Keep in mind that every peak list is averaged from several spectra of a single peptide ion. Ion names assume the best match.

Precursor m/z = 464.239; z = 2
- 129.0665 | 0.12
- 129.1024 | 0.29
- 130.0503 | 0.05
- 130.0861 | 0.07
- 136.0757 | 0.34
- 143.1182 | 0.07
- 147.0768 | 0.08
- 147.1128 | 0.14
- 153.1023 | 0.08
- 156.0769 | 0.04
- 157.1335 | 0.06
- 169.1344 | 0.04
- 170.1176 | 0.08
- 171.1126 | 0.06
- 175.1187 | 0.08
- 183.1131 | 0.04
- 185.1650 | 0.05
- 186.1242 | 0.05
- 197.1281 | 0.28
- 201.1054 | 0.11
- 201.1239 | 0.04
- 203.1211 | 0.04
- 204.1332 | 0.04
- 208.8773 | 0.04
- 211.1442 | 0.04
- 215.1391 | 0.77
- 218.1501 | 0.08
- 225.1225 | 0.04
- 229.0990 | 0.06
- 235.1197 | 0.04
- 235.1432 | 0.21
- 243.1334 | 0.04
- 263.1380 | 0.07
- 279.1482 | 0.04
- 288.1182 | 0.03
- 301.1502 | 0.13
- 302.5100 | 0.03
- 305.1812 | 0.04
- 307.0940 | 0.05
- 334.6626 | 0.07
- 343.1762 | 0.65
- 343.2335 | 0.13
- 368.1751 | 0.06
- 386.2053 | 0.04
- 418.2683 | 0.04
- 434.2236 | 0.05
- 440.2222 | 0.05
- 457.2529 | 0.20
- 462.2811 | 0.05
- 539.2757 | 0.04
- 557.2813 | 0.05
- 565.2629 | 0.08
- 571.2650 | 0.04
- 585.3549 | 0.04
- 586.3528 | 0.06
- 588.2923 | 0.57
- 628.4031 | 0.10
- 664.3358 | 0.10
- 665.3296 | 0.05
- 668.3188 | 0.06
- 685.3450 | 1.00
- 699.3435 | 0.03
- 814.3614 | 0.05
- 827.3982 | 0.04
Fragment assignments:
- 147.0768: y1+
- 301.1502: y3+
- 457.2529: y4+
- 588.2923: y5+
- 685.3450: y6+
- 343.1762: y6++
- 243.1334: b2+
- 129.0665: y1-H2O+
- 130.0503: y1-NH3+
- 440.2222: y4-NH3+
- 571.2650: y5-NH3+
- 668.3188: y6-NH3+
- 334.6626: y6-NH3++
- 225.1225: b2-H2O+
- 215.1391: a2+
- 201.1054: PM-CO internal
- 211.1442: IP internal
- 229.0990: PM internal
- 539.2757: PMRPG internal
Best hit: EIPMRPGQ
Confidence: almost certain, 99%
Alternatives: -
PTMs: none
Intensity explained: 54%
Bond coverage: 5 of 7

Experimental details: The biological source of the sample is Escherichia coli. The technique used to fragment the peptides was HCD.